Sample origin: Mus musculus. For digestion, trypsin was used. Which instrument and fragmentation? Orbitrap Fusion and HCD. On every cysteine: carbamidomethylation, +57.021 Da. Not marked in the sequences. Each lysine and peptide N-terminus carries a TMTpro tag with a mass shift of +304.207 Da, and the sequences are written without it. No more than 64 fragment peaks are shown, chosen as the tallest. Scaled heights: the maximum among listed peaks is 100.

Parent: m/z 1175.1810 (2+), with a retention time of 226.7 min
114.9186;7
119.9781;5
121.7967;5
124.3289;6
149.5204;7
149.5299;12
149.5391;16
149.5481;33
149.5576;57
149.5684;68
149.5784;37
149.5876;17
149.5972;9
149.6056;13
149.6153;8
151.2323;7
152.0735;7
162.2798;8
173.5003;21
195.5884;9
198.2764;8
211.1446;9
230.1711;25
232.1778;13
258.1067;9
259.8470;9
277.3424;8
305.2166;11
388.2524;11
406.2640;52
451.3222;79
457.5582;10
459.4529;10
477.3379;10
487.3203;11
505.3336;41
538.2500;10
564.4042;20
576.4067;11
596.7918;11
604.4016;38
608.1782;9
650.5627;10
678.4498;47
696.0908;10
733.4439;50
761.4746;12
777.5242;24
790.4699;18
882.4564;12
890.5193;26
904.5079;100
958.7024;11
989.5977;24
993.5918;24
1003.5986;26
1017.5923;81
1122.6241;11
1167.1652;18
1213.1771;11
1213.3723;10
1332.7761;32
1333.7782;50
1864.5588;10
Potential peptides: {"TVVEGNIPIESEVNLK": "99%"}
Modifications: only the fixed ones; Formula: C92[13C]14H179N21[15N]4O33; Explained intensity: 54%; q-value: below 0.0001; Observed mass: 2348.347 Da; Stretches of unproven order: P8-I9, S11-E12
Interpreted peaks: y1 = 451.3222, y2 = 564.4042, y3 = 678.4498, y4 = 777.5242, y6 = 993.5918, y7 = 1122.6241, y9 = 1332.7761, b1 = 406.2640, b2 = 505.3336, b3 = 604.4016, b4 = 733.4439, b5 = 790.4699, b6 = 904.5079, b7 = 1017.5923, b2-H2O = 487.3203, a2 = 477.3379, a3 = 576.4067, a7 = 989.5977, internal-IP = 211.1446, intact tag = 305.2166, y9 M+1 = 1333.7782